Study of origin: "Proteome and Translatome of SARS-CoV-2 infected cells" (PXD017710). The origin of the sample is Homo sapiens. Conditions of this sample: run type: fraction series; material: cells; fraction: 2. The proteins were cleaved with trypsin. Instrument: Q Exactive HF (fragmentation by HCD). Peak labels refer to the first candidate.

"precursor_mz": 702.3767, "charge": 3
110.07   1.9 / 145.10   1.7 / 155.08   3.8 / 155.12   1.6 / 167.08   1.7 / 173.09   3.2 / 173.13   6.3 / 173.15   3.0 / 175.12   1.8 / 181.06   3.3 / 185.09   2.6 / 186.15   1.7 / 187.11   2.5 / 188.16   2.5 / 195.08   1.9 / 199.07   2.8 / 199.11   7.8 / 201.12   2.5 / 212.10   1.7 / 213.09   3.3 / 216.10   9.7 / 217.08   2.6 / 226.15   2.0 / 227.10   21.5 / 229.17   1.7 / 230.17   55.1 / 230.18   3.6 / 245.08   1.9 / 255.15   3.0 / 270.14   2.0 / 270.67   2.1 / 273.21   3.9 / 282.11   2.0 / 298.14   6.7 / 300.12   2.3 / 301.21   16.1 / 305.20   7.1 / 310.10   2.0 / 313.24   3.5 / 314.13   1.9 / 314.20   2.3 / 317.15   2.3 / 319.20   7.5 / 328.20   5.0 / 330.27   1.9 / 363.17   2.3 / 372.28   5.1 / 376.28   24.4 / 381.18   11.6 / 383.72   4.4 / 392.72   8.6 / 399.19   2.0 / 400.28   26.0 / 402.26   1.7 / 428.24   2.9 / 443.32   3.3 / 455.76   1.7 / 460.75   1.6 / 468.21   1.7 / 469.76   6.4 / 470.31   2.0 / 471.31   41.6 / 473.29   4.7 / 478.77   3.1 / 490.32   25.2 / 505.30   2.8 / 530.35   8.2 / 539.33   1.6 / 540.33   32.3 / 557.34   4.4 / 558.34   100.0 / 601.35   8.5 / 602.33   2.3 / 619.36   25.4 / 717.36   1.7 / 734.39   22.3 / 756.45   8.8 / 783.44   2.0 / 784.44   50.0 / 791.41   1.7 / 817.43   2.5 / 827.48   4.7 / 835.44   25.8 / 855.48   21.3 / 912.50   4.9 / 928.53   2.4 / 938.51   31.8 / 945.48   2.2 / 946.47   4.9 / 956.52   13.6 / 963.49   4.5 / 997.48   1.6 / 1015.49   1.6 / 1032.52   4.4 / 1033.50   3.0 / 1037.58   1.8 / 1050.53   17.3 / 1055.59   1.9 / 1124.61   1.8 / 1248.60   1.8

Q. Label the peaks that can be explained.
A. internal AT-CO 145.10, internal AT-H2O 155.08, internal SP-H2O 167.08, internal AT 173.09, internal TV-CO 173.13, internal SP 185.09, internal VS 187.11, internal TD-H2O 199.07, internal PE-CO 199.11, internal TV 201.12, internal SQ 216.10, internal TD 217.08, internal PE 227.10, tag ion 230.17, internal DE 245.08, a1 273.21, internal PEA 298.14, b1 301.21, internal SPE 314.13, internal SQT 317.15, a2 372.28, y1 376.28, internal PEAT 399.19, b2 400.28, a3 443.32, b3 471.31, y2-NH3 473.29, y2 490.32, a4 530.35, b4-H2O 540.33, b4 558.34, y3-H2O 601.35, y3-NH3 602.33, y3 619.36, y4-NH3 717.36, y4 734.39, a6 756.45, b6 784.44, y5-H2O 817.43, a7 827.48, y5 835.44, b7 855.48, a8 928.53, b8-H2O 938.51, y6-H2O 945.48, y6-NH3 946.47, b8 956.52, y6 963.49, y7-H2O 1032.52, y7-NH3 1033.50, b9-H2O 1037.58, y7 1050.53, b9 1055.59, b10-H2O 1124.61

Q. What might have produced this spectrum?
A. [TMT6plex]-AVASPEATVSQTDENK[TMT6plex], probability 99%

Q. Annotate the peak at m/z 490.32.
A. Identity of m/z 490.32: y2 - the last 2 residues (NK), charge 1+.

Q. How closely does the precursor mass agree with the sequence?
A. Theoretical m/z 702.3757; mass error +1.4 ppm.

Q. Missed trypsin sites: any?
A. No missed cleavages.